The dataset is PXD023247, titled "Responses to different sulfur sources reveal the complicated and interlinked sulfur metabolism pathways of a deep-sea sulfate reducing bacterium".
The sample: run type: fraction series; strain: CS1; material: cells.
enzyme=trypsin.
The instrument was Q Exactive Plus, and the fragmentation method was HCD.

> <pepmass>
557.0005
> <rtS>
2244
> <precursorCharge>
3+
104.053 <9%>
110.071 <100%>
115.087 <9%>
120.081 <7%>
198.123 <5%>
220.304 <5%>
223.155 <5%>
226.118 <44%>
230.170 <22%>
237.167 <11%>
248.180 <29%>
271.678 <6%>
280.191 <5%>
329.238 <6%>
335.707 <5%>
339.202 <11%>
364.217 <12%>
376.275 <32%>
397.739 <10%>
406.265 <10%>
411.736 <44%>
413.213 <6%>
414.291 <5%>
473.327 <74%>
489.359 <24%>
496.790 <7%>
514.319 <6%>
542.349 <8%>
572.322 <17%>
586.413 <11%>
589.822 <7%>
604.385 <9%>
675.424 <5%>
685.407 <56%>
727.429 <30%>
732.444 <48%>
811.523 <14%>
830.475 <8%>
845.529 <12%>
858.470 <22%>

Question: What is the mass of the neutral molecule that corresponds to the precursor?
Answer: (m/z − 1.00728) × 3 = 1667.980 Da.

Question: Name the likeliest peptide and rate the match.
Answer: [TMT6plex]-IAQQGMPQLPK[TMT6plex]
Match probability: 0.99

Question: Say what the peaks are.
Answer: 473.327 is y2, 376.275 is y1, 727.429 is b5, 858.470 is b6, 230.170 is cleaved tag, 811.523 is y5, 586.413 is y3, 339.202 is int. PQL, 237.167 is y2 2+, 406.265 is y5 2+, 104.053 is imm(M), 830.475 is a6, 542.349 is b3, 414.291 is b2